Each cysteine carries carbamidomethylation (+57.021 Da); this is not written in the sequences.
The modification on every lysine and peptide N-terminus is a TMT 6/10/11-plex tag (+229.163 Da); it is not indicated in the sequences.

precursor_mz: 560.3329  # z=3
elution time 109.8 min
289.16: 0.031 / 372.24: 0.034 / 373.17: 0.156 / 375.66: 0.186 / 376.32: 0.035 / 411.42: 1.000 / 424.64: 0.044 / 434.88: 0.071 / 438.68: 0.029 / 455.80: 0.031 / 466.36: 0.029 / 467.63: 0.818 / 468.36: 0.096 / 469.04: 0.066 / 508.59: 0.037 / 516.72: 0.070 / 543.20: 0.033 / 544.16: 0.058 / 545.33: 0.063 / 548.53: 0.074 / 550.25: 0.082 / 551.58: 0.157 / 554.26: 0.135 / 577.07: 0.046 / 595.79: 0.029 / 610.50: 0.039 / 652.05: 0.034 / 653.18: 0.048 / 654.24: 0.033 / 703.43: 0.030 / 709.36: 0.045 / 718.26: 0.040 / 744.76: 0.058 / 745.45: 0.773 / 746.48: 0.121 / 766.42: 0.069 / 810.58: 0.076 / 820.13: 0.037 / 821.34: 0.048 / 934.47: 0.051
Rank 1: AAPPLAALPAPAAYR
Match confidence: 90%
Modified residues: only the fixed ones
Elemental formula: C76[13C]4H128N19[15N]O19
Theoretical neutral mass: 1677.9769 Da
Precursor mass error: -0.0 ppm
Matched intensity: 73%
Bonds covered: 6 of 14
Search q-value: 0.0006
From protein: Linear gramicidin synthase subunit C (PAPYR_2616, A0ABQ8UQN4)
Measured neutral mass: 1677.977 Da
Stretches of unproven order: A1-A2, P4-A6, P9-A10, P11-R15
Fragment ions: b2 372.24, y7(2+) 373.17, b6(2+) 375.66, b7(2+) 411.42, b8(2+) 467.63, b3 469.04, b10(2+) 551.58, parent-18(3+) 554.26, y5 577.07, y7 745.45, y7 iso1 746.48, b7 821.34, b8 934.47

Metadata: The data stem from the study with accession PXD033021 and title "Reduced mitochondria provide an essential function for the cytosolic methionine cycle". The sample was prepared from Paratrimastix pyriformis. Digestion: trypsin. These are CID spectra acquired on Orbitrap Fusion. Expect fragment mass errors of up to 0.5 m/z.